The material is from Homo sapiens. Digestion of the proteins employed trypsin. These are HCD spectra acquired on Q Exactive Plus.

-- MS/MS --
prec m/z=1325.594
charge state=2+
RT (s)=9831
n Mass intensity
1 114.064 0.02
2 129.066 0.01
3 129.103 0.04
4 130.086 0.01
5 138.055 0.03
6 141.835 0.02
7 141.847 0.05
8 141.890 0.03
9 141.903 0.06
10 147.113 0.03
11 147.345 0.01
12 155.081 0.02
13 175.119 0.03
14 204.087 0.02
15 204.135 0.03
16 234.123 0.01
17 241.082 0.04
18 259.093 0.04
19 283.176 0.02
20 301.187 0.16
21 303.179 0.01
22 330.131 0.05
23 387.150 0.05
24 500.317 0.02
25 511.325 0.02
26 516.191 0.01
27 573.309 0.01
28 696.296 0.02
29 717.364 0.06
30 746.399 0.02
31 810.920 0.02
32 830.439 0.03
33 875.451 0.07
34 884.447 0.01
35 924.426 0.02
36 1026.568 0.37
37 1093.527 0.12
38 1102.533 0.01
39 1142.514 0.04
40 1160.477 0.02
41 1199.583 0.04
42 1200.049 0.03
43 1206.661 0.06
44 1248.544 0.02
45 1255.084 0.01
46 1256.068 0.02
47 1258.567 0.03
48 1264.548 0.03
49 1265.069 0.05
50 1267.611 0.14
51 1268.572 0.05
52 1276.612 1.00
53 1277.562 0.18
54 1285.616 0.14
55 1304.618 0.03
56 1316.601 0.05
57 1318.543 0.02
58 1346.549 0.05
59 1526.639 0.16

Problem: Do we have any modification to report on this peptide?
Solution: Yes. Modification(s): phosphorylation on T14.

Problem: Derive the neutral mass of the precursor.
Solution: From (m/z − 1.00728) × 2 we get 2649.173 Da.

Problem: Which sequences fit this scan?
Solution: GPPDFSSDEEREPT(+79.97)PVLGSGAAAAGR, probability 99%

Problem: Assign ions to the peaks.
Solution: int(GA) (129.066), b2 (155.081), y1 (175.119), b3-H2O (234.123), int(EE-H2O) (241.082), int(EE) (259.093), y3 (303.179), y7 (573.309), y9 (717.364), y16-H3PO4²⁺ (746.399), y17-H3PO4²⁺ (810.920), y10 (830.439), y18-H3PO4²⁺ (875.451), y18²⁺ (924.426), y12 (1026.568), y22-H3PO4²⁺ (1093.527), y22²⁺ (1142.514), y14-H3PO4 (1206.661), y24²⁺ (1248.544), parent-H3PO4²⁺ (1276.612), parent-H2O²⁺ (1316.601), b12 (1346.549), b14-H3PO4 (1526.639)

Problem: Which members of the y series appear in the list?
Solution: y1, y3, y7, y9, y10, y12, y18, y22 and y24.

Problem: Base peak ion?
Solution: The peak at m/z 1276.612 is the ion parent-H3PO4²⁺, which here means the whole peptide after loss of phosphoric acid.